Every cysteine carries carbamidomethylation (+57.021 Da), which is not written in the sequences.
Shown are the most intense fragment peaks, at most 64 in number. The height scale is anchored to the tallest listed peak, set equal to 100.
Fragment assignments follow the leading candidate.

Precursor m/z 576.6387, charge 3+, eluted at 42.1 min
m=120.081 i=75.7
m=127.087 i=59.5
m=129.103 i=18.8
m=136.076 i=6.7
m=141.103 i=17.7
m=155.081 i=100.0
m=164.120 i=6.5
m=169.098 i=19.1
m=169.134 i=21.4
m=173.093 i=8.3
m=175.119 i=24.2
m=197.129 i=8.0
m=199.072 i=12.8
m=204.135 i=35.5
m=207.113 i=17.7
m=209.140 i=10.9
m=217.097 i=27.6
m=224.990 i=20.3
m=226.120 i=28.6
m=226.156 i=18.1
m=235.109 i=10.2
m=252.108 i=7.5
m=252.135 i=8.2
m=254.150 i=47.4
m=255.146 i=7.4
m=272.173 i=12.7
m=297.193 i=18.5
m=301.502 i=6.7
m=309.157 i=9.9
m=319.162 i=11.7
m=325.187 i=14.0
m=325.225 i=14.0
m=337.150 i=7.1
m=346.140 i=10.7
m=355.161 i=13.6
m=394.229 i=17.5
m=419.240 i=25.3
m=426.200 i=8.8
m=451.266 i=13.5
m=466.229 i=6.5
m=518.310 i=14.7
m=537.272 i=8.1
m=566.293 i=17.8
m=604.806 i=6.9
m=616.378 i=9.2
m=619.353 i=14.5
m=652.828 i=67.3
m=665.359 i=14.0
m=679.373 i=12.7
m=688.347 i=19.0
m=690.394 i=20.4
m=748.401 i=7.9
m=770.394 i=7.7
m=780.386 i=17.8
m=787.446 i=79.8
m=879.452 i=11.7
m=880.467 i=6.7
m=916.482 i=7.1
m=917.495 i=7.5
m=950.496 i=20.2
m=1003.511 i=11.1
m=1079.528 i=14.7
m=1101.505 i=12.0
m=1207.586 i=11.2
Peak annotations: 204.135 y(2) | 319.162 y(3) | 466.229 y(4) | 537.272 y(5) | 665.359 y(6) | 780.386 y(7) | 879.452 y(8) | 950.496 y(9) | 1079.528 y(10) | 1207.586 y(12) | 652.828 y(13)^2 | 688.347 y(14)^2 | 155.081 b(2) | 254.150 b(3) | 129.103 y(1)-H2O | 127.087 a(2) | 226.156 a(3) | 141.103 int AP-CO | 169.098 int AP | 169.134 int PV-CO | 197.129 int PV | 226.120 int APG | 325.187 int VAPG | 355.161 int PGAE | 426.200 int PGAEA | 120.081 Imm-F
ID: GPVVAPGAEAVDKAFDGK
Reliability: confident
Competing matches: none
Calculated mass: 1726.8890 Da | Matched intensity: 56% | Backbone bonds with an ion: 14 of 17 | Organism: Streptomyces peucetius | Observed mass: 1726.894 Da | Residues the ladder does not order: G1-P2, G7-A8, G17-K18

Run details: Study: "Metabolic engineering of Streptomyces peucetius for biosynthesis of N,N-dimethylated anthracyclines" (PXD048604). Biological source: Streptomyces peucetius subsp. caesius. Proteins were cut into peptides with trypsin. Instrument: Q Exactive HF; fragmentation: HCD.